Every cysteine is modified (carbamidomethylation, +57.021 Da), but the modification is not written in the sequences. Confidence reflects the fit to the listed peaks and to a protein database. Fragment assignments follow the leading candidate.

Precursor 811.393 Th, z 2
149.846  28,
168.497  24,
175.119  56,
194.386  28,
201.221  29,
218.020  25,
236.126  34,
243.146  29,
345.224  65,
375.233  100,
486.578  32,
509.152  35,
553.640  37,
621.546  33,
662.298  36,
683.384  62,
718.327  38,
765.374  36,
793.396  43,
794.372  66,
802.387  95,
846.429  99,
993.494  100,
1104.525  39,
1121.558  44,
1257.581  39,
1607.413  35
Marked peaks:
175.119	y_1 +R
345.224	y_3 +GL
718.327	y_6 +EED
846.429	y_7 +K
993.494	y_8 +F
1121.558	y_9 +Q
1104.525	y_9-17
802.387	prec-18^2
243.146	int(NK)
Suggested sequence: EENKQFKEEDGLR (confidence 99%)
Mods: none | Chemical formula: C68H108N20O26 | Matched intensity: 44% | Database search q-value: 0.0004 | Species: Homo sapiens | Measured neutral mass: 1620.771 Da

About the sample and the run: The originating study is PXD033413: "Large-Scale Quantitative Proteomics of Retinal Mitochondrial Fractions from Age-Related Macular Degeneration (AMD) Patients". The origin of the sample is Homo sapiens. Proteolysis: trypsin. MS instrument: Orbitrap Fusion Lumos.